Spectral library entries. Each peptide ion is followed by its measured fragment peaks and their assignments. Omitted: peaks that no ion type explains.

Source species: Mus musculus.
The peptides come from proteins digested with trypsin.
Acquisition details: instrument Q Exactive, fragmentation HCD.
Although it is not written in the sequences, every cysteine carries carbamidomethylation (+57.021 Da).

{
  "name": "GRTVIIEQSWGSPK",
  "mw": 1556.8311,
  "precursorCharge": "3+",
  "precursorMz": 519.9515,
  "mzs": [129.103, 130.087, 147.113, 159.092, 199.181, 215.139, 226.155, 227.176, 240.098, 243.134, 244.166, 246.124, 258.109, 264.169, 274.119, 279.139, 315.176, 320.711, 331.200, 370.210, 385.233, 386.193, 386.251, 388.220, 414.247, 499.336, 527.331, 556.289, 574.300, 612.420, 640.415, 643.321, 661.332, 741.464, 769.458, 772.365, 789.390, 897.518, 900.421, 901.413, 918.433, 966.543, 984.549, 1031.512],
  "intensities": [5, 3, 6, 15, 3, 3, 7, 2, 10, 7, 39, 4, 3, 2, 4, 3, 2, 2, 11, 16, 3, 9, 5, 22, 25, 21, 100, 2, 24, 14, 49, 5, 43, 5, 27, 16, 21, 6, 12, 8, 18, 3, 4, 4],
  "ann": ["y(1)-H2O+", "y(1)-NH3+", "y(1)+", "imm W", "int(II-CO)", "int(IE-CO)", "y(2)-H2O+", "int(II)", "int(EQ-H2O)", "int(IE)", "y(2)+", "int(SW-CO)", "int(EQ)", "b(5)++", "int(SW)", "y(5)-NH3++", "b(3)+", "b(6)++", "y(3)+", "y(4)-H2O+", "b(7)++", "y(7)-H2O++", "a(4)+", "y(4)+", "b(4)+", "a(5)+", "b(5)+", "y(5)-H2O+", "y(5)+", "a(6)+", "b(6)+", "y(6)-H2O+", "y(6)+", "a(7)+", "b(7)+", "y(7)-NH3+", "y(7)+", "b(8)+", "y(8)-H2O+", "y(8)-NH3+", "y(8)+", "b(9)-H2O+", "b(9)+", "y(9)+"]
}
Confidence in the match: 0.99